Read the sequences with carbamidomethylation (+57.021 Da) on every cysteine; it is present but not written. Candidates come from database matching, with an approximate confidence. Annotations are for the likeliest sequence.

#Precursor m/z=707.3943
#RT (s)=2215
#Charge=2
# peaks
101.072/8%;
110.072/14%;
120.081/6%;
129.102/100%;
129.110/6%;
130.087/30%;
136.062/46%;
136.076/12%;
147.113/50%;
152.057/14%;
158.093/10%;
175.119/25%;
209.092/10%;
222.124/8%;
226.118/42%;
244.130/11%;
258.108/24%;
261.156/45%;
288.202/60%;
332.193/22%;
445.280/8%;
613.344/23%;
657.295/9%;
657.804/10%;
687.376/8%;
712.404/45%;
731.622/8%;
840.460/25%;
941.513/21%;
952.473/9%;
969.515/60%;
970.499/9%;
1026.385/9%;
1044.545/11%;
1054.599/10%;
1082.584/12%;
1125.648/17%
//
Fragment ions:
y1 +K 147.11
y2 +N 261.16
y3 +A 332.19
y4 +L 445.28
b6 613.34
b7 +V 712.40
b8 +Q 840.46
b9 +E 969.52
b10 +L 1082.58
y1-H2O 129.10
y1-NH3 130.09
y2-NH3 244.13
b9-NH3 952.47
a9 941.51
a10 1054.60
int QE 258.11
Imm-Q 101.07
Putative peptide: RAGINTVQELANK
Confidence: confident
Modified residues: none
Calculated monoisotopic mass: 1412.7736 Da
Precursor mass error: +0.3 ppm
Intensity explained: 60%
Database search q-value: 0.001
Protein's organism: Bacillus subtilis
Residues the ladder does not order: R1-T6

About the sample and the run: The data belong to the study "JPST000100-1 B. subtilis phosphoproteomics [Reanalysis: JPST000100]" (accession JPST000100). The biological source of the sample is Bacillus subtilis. Proteins were digested with trypsin. Measured on TripleTOF 5600.